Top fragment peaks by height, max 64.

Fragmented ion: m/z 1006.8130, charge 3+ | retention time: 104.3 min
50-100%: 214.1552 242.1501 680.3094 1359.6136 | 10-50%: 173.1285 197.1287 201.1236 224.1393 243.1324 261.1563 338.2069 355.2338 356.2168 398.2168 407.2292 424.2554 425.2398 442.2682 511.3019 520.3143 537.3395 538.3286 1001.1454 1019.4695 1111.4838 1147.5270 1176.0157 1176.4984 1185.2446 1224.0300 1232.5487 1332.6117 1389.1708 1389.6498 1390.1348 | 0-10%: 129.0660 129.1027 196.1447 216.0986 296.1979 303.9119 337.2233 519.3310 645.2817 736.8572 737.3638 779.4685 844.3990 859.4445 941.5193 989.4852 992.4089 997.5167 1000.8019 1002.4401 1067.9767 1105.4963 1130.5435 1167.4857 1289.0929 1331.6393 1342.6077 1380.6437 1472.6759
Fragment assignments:
y2 261.1563
y3 398.2168
y4 511.3019
y7 859.4445
y8 1019.4695
y9 1147.5270
y11 1359.6136
y11++ 680.3094
y12 1472.6759
y12++ 736.8572
y14++ 844.3990
y17++ 1002.4401
y18++ 1067.9767
y19++ 1111.4838
y20++ 1176.0157
y21++ 1232.5487
y22++ 1289.0929
y23++ 1332.6117
y24++ 1389.1708
b2 242.1501
b3 355.2338
b4 442.2682
b12 1331.6393
y1-H2O 129.1027
y11-NH3 1342.6077
y20-NH3++ 1167.4857
y21-NH3++ 1224.0300
y24-NH3++ 1380.6437
b2-H2O 224.1393
b3-H2O 337.2233
b3-NH3 338.2069
b4-H2O 424.2554
b4-NH3 425.2398
b5-H2O 537.3395
b5-NH3 538.3286
b7-H2O 779.4685
a2 214.1552
precursor-H2O+++ 1000.8019
precursor-NH3+++ 1001.1454
internal IS-CO 173.1285
internal IS 201.1236
internal TN 216.0986
internal LE 243.1324
internal ILE 356.2168
y12++ isotope 737.3638
Plausible peptides:
1. QIISILESMSNDTNLPDQC(cam)NSFLHNK [99%]
Chemical formula: C127H204N36O45S2 | Theoretical neutral mass: 3017.4223 Da | Matched intensity: 77% | From protein: Mitogen-activated protein kinase kinase kinase 20 (Map3k20, Q9ESL4) | Observed mass: 3017.417 Da | Order not shown by the fragments: Q1-I2, S10-D12, T13-N14, P16-D17, N20-F22, N25-K26

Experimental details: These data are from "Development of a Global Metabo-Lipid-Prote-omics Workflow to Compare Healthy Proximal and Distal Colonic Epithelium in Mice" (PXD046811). The sample originates from Mus musculus. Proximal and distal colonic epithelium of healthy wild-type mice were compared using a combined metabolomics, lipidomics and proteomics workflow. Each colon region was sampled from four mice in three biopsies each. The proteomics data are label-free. Conditions of this sample: genotype: wild type; health: healthy. Cleavage enzyme: trypsin. Instrument and fragmentation method: Q Exactive HF-X, HCD.